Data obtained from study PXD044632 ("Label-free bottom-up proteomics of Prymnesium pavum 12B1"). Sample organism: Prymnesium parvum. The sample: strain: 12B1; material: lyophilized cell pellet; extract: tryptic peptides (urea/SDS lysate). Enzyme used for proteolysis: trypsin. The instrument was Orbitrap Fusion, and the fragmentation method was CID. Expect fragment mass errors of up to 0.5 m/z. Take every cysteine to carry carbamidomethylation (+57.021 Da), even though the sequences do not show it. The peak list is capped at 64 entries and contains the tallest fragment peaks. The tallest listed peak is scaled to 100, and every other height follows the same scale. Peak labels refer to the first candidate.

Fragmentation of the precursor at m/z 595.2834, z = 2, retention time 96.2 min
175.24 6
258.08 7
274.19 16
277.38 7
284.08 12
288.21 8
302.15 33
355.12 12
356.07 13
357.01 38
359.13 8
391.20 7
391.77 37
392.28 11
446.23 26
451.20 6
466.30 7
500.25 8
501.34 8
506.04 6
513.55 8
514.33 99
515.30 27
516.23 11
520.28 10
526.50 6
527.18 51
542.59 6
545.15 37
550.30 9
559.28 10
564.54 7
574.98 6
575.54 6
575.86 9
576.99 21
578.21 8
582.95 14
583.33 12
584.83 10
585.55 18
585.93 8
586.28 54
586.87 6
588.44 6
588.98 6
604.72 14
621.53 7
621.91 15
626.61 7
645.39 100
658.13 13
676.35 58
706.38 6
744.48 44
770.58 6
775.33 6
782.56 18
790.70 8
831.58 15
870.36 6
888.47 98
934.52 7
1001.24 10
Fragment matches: 175.24 (y1), 274.19 (a2), 284.08 (b2-H2O), 288.21 (y2), 302.15 (b2), 359.13 (b3), 446.23 (b4), 514.33 (y4), 515.30 (y4 isotope), 527.18 (b5-H2O), 545.15 (b5), 586.28 (precursor-H2O++), 645.39 (y5), 676.35 (b6), 744.48 (y6), 831.58 (y7), 888.47 (y8)
Likeliest peptide: DWGSVMPELR (confidence 0.99)
PTMs: none | Protein: C2 domain-containing protein (AB1Y20_005432, A0AB34J675) | Location: 316-325 | Order taken from the database: D1-W2, P7-E8